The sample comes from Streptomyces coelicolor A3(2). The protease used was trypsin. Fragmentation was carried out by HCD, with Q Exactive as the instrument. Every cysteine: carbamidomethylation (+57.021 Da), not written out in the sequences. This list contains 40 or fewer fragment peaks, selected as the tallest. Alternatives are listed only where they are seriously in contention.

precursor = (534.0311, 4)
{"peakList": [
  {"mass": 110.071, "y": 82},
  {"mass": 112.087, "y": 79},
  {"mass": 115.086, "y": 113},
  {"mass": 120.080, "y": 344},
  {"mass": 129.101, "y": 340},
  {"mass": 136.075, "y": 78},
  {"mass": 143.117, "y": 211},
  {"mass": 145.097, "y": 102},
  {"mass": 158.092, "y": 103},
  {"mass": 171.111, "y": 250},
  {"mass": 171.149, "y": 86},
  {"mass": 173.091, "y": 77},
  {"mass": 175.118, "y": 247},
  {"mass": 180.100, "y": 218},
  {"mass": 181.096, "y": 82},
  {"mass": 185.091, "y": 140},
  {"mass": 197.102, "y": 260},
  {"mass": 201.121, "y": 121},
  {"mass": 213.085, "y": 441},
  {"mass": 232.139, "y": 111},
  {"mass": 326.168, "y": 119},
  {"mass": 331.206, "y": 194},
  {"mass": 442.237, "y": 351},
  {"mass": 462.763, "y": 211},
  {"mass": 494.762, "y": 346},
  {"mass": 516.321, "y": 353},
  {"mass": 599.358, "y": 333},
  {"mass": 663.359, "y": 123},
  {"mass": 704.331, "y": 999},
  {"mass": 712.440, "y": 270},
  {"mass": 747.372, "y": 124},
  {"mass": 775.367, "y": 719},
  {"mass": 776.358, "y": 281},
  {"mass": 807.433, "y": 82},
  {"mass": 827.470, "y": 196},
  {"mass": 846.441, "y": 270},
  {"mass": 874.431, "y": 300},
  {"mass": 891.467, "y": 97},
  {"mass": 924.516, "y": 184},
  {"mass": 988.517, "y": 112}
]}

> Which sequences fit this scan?
GRLDFDAVVATPDLM(+15.99)GKVGR
Confidence: 0.99

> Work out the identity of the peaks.
Imm-R-NH3 (112.09) | Imm-F (120.08) | internal-AV-CO (143.12) | internal-AT-CO (145.10) | y1-NH3 (158.09) | internal-AV (171.11) | internal-AT (173.09) | y1 (175.12) | internal-PD-CO (185.09) | b2-NH3 (197.10) | internal-PD (213.09) | y2 (232.14) | internal-PDL (326.17) | y3 (331.21) | b4 (442.24) | y9-CH4SO(2+) (462.76) | y9(2+) (494.76) | y5 (516.32) | y6-CH4SO (599.36) | y6 (663.36) | b6 (704.33) | y7-CH4SO (712.44) | a7 (747.37) | b7 (775.37) | y8-CH4SO (827.47) | y16(2+) (846.44) | b8 (874.43) | y8 (891.47) | y9-CH4SO (924.52) | y9 (988.52)

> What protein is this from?
Large ribosomal subunit protein uL1 (rplA, P48950), residues 107 to 126.

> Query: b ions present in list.
b4, b6, b7 and b8.